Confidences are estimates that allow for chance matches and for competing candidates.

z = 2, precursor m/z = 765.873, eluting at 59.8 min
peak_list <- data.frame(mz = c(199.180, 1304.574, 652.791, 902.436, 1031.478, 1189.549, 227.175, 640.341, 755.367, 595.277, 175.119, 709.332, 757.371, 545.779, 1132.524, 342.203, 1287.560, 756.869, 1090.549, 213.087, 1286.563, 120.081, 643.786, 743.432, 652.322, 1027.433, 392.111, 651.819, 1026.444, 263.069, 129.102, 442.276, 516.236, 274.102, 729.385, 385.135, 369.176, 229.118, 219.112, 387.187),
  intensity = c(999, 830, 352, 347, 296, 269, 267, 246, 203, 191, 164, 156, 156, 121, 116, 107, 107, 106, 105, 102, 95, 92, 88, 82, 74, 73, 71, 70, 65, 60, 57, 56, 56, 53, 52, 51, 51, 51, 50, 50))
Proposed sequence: IDPDPNGTNYLSPK
Reliability: 0.90
Next best: none close
PTMs: none; Formula: C67H103N17O24; Calculated mass: 1529.7362 Da; Share of listed intensity explained: 14%; Bonds covered: 3 of 13; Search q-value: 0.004; Neutral mass: 1529.731 Da
Ion assignments:
m/z 709.332: y(13)^2
m/z 757.371: prec-H2O^2 13C
m/z 545.779: y(10)^2
m/z 756.869: prec-H2O^2
m/z 1090.549: y(10)
m/z 652.322: y(12)^2 13C
m/z 651.819: y(12)^2
m/z 129.102: y(1)-H2O
m/z 229.118: b(2)

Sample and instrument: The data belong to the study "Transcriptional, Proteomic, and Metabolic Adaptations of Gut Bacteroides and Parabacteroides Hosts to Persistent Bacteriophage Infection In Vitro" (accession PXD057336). The protease here was trypsin. Instrument and fragmentation method: Orbitrap Exploris 480, HCD.